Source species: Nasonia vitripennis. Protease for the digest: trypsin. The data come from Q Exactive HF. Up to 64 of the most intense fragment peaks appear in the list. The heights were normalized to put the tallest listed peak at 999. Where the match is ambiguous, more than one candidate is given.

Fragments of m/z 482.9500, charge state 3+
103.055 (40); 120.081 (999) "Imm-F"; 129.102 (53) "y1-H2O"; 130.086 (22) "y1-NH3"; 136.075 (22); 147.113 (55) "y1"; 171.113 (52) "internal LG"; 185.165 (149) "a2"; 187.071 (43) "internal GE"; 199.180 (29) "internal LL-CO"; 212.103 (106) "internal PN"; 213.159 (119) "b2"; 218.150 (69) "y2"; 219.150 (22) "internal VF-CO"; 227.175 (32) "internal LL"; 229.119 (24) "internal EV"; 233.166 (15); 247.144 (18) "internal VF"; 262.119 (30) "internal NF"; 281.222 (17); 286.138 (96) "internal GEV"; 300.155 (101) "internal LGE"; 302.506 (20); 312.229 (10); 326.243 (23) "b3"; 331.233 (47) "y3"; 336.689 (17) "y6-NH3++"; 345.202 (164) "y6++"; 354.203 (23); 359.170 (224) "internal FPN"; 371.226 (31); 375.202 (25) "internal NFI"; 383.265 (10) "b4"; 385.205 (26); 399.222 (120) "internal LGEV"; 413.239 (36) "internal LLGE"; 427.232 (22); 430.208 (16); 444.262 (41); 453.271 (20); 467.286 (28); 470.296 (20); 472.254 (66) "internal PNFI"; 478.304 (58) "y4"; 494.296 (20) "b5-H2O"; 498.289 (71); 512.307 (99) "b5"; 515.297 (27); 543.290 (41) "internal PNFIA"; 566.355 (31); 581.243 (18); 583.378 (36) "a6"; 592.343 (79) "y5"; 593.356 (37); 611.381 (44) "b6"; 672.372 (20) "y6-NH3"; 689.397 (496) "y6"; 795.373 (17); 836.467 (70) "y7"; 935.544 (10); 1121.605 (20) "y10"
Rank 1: VLLGEVFPNFIAK
Estimated probability: 0.99
Could also be: none
Molecular formula: C71H111N15O17
Precursor error: -0.0 ppm
Backbone bonds with an ion: 11 of 12
Protein: 1-Cys peroxiredoxin (100117827, A0A7M7H1T5)
Taxon: Nasonia vitripennis
Order not fixed by the main ion series: V1-L2